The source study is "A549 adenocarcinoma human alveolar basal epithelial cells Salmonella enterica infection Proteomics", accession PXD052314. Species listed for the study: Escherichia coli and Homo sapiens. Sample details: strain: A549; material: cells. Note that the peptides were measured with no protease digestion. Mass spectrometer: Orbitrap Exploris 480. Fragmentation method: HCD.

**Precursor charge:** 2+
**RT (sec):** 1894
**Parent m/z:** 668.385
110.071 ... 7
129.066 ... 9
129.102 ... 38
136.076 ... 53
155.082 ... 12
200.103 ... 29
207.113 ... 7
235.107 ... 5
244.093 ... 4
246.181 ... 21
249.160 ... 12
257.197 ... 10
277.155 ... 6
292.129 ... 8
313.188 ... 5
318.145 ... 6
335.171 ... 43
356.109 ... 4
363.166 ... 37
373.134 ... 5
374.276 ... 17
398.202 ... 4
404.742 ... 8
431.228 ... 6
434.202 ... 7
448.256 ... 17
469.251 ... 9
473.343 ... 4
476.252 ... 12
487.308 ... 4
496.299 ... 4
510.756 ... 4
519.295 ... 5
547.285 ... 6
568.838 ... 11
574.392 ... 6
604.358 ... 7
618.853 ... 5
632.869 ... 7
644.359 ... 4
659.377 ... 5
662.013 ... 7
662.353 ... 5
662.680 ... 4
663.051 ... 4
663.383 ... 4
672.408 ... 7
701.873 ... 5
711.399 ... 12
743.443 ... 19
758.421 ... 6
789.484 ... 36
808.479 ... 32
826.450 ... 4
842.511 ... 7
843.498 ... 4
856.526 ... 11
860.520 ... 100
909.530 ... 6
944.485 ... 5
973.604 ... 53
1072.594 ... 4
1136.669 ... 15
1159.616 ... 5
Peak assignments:
129.07,b2
136.08,imm Y
200.10,b3
207.11,AY-CO internal
235.11,AY internal
246.18,y2
249.16,YI-CO internal
257.20,KK internal
277.16,YI internal
292.13,GAY internal
335.17,a4
363.17,b4
374.28,y3
448.26,a5
473.34,y4
476.25,b5
487.31,y9 2+
519.30,a6
547.29,b6
568.84,y10 2+
574.39,y5
604.36,y11 2+
632.87,y12 2+
659.38,precursor-H2O 2+
789.48,y7
842.51,y8-H2O
843.50,y8-NH3
860.52,y8
944.49,b10-H2O
973.60,y9
1136.67,y10
Possible peptides:
  AGAYIASQTVKKV | 99%
Mods: none
Molecular formula: C60H102N16O18
Bond coverage: 10 of 12
Taxon: Homo sapiens
Measured neutral mass: 1334.755 Da
Likely interfering peptide: QDEIIDKSYTPSKIRHA (3+, m/z 667.69): b2 244.09, b3 373.13, y4 496.30, y7 808.48, y8 909.53, y9 1072.59, y10 1159.62